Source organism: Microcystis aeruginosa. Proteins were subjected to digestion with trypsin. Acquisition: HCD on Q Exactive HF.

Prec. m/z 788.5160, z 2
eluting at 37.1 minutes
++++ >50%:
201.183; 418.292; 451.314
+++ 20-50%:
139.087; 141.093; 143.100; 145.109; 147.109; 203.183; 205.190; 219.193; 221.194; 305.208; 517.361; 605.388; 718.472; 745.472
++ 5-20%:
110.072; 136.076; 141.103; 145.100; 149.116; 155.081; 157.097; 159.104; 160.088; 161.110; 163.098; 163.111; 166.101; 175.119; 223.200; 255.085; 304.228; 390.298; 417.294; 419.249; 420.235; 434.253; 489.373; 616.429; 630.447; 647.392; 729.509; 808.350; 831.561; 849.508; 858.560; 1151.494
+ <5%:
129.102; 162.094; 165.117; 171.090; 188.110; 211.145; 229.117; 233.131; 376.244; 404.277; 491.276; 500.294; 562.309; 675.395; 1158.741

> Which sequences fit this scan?
#1 [+304.2054]-IVIDLPGIK[+304.2054], 99%

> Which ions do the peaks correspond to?
418.292 b1
451.314 y1
517.361 b2
305.208 tag ion
718.472 y4
745.472 b4
390.298 a1
831.561 y5
858.560 b5
630.447 b3
489.373 a2
1158.741 y8

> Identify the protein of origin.
N-acetylmuramoyl-L-alanine amidase (MAE_55580, B0JGW4), residues 58 to 66.

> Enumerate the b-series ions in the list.
b1, b2, b3, b4 and b5.

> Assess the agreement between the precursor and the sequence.
That is an error of -2.9 ppm, since the calculated m/z is 788.5183.

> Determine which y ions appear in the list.
y1, y4, y5 and y8.